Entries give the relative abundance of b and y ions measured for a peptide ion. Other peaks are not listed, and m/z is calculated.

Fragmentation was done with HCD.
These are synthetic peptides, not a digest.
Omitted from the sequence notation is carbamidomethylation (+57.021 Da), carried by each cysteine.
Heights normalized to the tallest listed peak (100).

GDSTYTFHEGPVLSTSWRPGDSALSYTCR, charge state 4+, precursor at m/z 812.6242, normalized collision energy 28
173.06 18 b2
175.12 19 y1
260.09 8 b3
436.20 15 y3
599.26 15 y4
686.29 41 y5
784.87 19 y13^2+
799.38 17 y6
826.06 24 y22^3+
828.38 41 y14^2+
870.41 10 y7
878.91 49 y15^2+
908.77 9 y24^3+
922.42 100 y16^2+
957.45 30 y8
963.12 9 y25^3+
978.97 43 y17^2+
996.80 6 y26^3+
1025.81 7 y27^3+
1028.50 10 y18^2+
1077.03 13 y19^2+
1088.51 8 b20^2+
1095.44 9 b10
1105.54 21 y20^2+
1170.06 22 y21^2+
1226.55 9 y11
1291.56 16 b12

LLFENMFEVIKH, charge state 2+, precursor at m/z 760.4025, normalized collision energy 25
156.08 49 y1
227.18 36 b2
284.17 22 y2
374.24 10 b3
397.26 13 y3
496.32 6 y4
503.29 6 b4
509.26 3 y8^2+
573.78 3 y9^2+
617.33 3 b5
625.37 7 y5
647.32 100 y10^2+
703.86 20 y11^2+
748.37 3 b6
772.44 18 y6
903.48 8 y7
1017.52 23 y8
1024.48 3 b8
1123.55 12 b9
1146.56 17 y9
1236.63 10 b10
1293.63 38 y10
1364.73 3 b11

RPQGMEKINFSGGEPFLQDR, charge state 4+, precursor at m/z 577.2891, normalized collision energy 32
175.12 19 y1
254.16 9 b2
266.15 6 y4^2+
290.15 10 y2
382.22 4 b3
388.21 76 y6^2+
418.20 55 y3
439.24 3 b4
468.23 1 b13^3+
470.76 2 b8^2+
527.78 8 b9^2+
531.29 100 y4
543.60 2 b15^3+
570.28 8 b5
601.31 10 b10^2+
630.32 1 b17^3+
644.83 7 b11^2+
673.34 6 b12^2+
678.36 60 y5
683.82 3 y12^2+
699.32 15 b6
701.85 16 b13^2+
717.35 4 y19^3+
740.36 2 y13^2+
766.37 62 b14^2+
775.41 56 y6
814.90 6 b15^2+
827.42 7 b7
888.43 7 b16^2+
940.50 4 b8
961.47 2 y8
1054.55 3 b9

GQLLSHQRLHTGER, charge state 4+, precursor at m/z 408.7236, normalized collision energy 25
175.12 6 y1
181.10 1 y3^2+
186.09 25 b2
231.62 2 y4^2+
299.17 3 b3
300.15 1 y5^2+
304.16 1 y2
332.85 1 y8^3+
361.18 4 y3
378.54 12 y9^3+
407.55 37 y10^3+
434.74 3 y7^2+
445.24 47 y11^3+
462.23 6 y4
482.94 100 y12^3+
486.59 1 b13^3+
498.77 14 y8^2+
567.30 11 y9^2+
585.83 1 b10^2+
599.29 2 y5
610.82 48 y10^2+
667.36 9 y11^2+
712.37 1 y6

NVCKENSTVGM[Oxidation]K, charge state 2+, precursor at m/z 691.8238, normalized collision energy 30
147.11 31 y1
214.12 43 b2
351.17 47 y3
374.15 31 b3
450.24 17 y4
505.25 6 y9^2+
585.27 100 y10^2+
631.29 16 b5
634.80 22 y11^2+
638.32 8 y6
752.36 22 y7
881.40 43 y8
933.41 7 b8
1009.50 34 y9
1089.50 6 b10
1169.53 58 y10

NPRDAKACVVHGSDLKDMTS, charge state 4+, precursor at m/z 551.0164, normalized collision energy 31
104.05 6 M immonium
106.05 28 y1
207.10 24 y2
242.12 2 b4^2+
338.14 3 y3
341.69 4 b6^2+
368.20 8 b3
377.20 13 b7^2+
416.88 26 b11^3+
430.21 4 y12^3+
435.89 15 b12^3+
448.71 2 y8^2+
453.16 1 y4
457.22 4 b8^2+
464.90 12 b13^3+
477.22 2 y9^2+
483.23 100 b4
503.24 30 b14^3+
506.75 17 b9^2+
540.94 3 b15^3+
545.75 11 y10^2+
549.93 3 y15^3+
554.27 15 b5
556.29 30 b10^2+
573.61 50 y16^3+
581.26 9 y5
583.63 6 b16^3+
621.98 39 b17^3+
624.82 26 b11^2+
644.81 2 y12^2+
653.33 3 b12^2+
665.66 9 b18^3+
682.36 11 b6
694.34 13 y6
696.34 5 y19^3+
696.84 2 b13^2+
699.34 13 b19^3+
724.83 9 y13^2+
753.40 3 b7
754.36 18 b14^2+
760.35 18 y14^2+
809.37 6 y7
810.90 12 b15^2+
896.40 5 y8
932.46 3 b17^2+
953.42 10 y9
1090.48 3 y10
1111.57 3 b10

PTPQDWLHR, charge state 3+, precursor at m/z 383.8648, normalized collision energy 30
156.59 9 y2^2+
175.12 69 y1
199.11 42 b2
213.13 4 y3^2+
296.16 1 b3
306.17 5 y4^2+
312.18 87 y2
363.69 3 y5^2+
424.22 4 b4
425.26 73 y3
427.72 8 y6^2+
476.24 85 y7^2+
526.77 8 y8^2+
539.25 12 b5
611.34 71 y4
725.33 1 b6
726.37 100 y5
838.41 12 b7
854.43 73 y6
951.48 4 y7

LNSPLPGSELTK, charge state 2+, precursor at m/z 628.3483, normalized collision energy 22
147.11 14 y1
228.13 73 b2
248.16 6 y2
315.17 73 b3
366.20 3 y7^2+
471.27 41 y9^2+
514.78 69 y10^2+
525.30 25 b5
571.81 18 y11^2+
634.34 10 y6
731.39 100 y7
844.48 12 y8
941.53 90 y9
1028.56 59 y10

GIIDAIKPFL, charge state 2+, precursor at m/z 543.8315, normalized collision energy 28
132.10 10 y1
171.11 42 b2
279.17 5 y2
284.20 16 b3
344.72 1 y6^2+
376.22 52 y3
399.22 8 b4
402.24 1 y7^2+
404.75 1 b8^2+
458.78 22 y8^2+
470.26 19 b5
478.28 1 b9^2+
504.32 46 y4
515.32 1 y9^2+
583.34 7 b6
617.40 30 y5
688.44 48 y6
711.44 1 b7
803.47 100 y7
808.49 1 b8
916.55 36 y8
955.56 5 b9

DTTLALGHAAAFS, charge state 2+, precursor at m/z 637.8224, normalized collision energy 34
106.05 48 y1
217.08 36 b2
253.12 100 y2
318.13 28 b3
324.16 4 y3
387.20 4 y8^2+
395.19 6 y4
422.72 9 y9^2+
431.21 18 b4
440.73 6 b9^2+
466.23 11 y5
476.25 6 b10^2+
502.25 23 b5
585.30 6 b12^2+
603.29 12 y6
615.33 4 b6
660.31 26 y7
672.36 4 b7
773.39 22 y8
809.42 21 b8
844.43 37 y9
880.45 32 b9
951.49 52 b10
957.52 12 y10
1022.53 75 b11
1058.56 6 y11

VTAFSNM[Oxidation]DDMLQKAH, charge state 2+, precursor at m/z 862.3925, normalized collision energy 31
156.08 100 y1
201.12 7 b2
227.11 18 y2
272.16 5 b3
355.21 14 y3
419.23 3 b4
479.23 3 y8^2+
483.27 6 y4
596.35 6 y5
609.77 4 y10^2+
653.28 9 y11^2+
726.82 12 y12^2+
727.39 4 y6
762.33 8 y13^2+
812.86 8 y14^2+
842.42 7 y7
957.45 9 y8
1104.48 4 y9
1218.52 7 y10
1241.52 9 b11
1305.56 11 y11
1452.62 3 y12
1568.71 3 b14

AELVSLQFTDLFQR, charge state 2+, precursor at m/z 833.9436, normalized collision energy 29
175.12 7 y1
201.09 36 b2
303.18 6 y2
314.17 62 b3
413.24 11 b4
450.25 7 y3
500.27 9 b5
563.33 17 y4
613.36 6 b6
677.36 11 y11^2+
678.36 9 y5
733.90 3 y12^2+
741.41 4 b7
779.40 23 y6
798.43 1 y13^2+
926.47 58 y7
1054.53 71 y8
1167.62 50 y9
1254.65 100 y10
1353.72 17 y11
1466.80 3 y12

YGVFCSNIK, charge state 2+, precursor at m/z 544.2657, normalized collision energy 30
147.11 12 y1
221.09 56 b2
260.20 15 y2
320.16 16 b3
374.24 4 y3
384.69 8 y6^2+
434.22 4 y7^2+
461.27 14 y4
467.23 1 b4
621.30 47 y5
768.37 100 y6
867.44 21 y7
924.46 53 y8